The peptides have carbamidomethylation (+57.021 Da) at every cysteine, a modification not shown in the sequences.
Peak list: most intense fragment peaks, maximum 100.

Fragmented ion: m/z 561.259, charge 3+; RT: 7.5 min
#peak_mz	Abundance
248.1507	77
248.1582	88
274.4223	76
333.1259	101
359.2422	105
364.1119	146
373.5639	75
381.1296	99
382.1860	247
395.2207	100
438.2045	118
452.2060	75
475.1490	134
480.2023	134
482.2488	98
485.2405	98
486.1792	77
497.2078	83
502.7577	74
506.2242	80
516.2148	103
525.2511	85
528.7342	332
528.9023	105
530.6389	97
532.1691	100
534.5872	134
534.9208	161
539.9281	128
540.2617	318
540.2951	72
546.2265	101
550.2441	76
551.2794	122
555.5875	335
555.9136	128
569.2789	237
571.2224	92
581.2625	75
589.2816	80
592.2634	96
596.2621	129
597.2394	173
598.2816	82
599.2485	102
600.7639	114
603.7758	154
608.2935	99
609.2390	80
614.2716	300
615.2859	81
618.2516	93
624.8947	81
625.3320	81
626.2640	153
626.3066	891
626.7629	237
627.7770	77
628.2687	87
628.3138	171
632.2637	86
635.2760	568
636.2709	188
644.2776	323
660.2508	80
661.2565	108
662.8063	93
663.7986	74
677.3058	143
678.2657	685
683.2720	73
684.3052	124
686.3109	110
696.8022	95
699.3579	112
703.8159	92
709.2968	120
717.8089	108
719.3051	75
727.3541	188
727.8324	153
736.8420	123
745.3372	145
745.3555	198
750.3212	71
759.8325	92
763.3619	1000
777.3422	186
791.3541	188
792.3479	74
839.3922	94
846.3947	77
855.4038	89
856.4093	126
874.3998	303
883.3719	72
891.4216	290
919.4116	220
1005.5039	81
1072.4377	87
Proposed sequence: KGETM(+15.99)DLQHGSSFTK (prob. 99%)
Modifications: oxidation on M5 | Matched intensity: 54% | Cleavages seen: 10 of 14 | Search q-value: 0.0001 | Observed mass: 1680.755 Da
Fragment matches:
- y7, 763.3619
- y6, 626.3066
- b6, 678.2657
- b12-H2O++, 635.2760
- p-NH3+++, 555.5875
- b9++, 528.7342
- b12++, 644.2776
- y8-NH3, 874.3998
- b6-CH4SO, 614.2716
- y8, 891.4216
- y7++, 382.1860
- y5, 569.2789
- b8, 919.4116
- y7-H2O, 745.3555
- b7, 791.3541
- b7-CH4SO, 727.3541
- y14++, 777.3422
- int TM(+15.99)D, 364.1119
- y14-CH4SO++, 745.3372
- p-CH4SO+++, 539.9281
- y12++, 684.3052
- y5-H2O, 551.2794
- b13-NH3++, 709.2968
- b11++, 600.7639
- b13++, 717.8089
- b5-NH3, 546.2265
- y3, 395.2207
- y6-H2O, 608.2935
- y4, 482.2488
- b14-NH3++, 759.8325
- y2, 248.1582
- b6-H2O, 660.2508
- y9++, 502.7577

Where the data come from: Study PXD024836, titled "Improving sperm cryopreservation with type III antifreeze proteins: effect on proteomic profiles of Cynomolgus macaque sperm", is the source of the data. Conditions of this sample: organism: Macaca fascicularis; material: sperm. Proteolysis: trypsin. MS used: timsTOF Pro.